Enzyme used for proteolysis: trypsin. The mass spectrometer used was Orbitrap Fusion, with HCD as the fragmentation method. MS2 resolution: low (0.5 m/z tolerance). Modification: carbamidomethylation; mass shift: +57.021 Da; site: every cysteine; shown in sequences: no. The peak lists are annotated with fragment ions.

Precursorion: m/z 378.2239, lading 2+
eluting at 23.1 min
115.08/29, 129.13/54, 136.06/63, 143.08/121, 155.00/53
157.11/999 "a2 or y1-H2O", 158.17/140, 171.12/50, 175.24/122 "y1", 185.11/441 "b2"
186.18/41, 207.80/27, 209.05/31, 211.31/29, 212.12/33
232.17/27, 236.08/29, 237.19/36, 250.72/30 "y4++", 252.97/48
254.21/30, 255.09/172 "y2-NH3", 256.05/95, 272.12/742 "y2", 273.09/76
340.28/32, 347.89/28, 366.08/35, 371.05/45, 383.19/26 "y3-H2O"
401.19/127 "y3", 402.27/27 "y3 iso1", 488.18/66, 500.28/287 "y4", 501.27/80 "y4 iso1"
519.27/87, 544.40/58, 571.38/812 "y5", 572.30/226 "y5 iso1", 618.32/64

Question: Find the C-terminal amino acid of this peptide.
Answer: R = arginine.

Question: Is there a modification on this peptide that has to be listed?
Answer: No, there is none to report.

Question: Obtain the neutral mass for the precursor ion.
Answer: By the relation M = (m/z − 1.00728) × 2, M is 754.433 Da.

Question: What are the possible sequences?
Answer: ALAVEPR
Estimated probability: 99%

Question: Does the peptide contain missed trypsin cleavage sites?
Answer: No, none.

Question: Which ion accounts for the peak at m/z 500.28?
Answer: The m/z 500.28 peak is y4, meaning the last 4 residues (VEPR), charge 1+.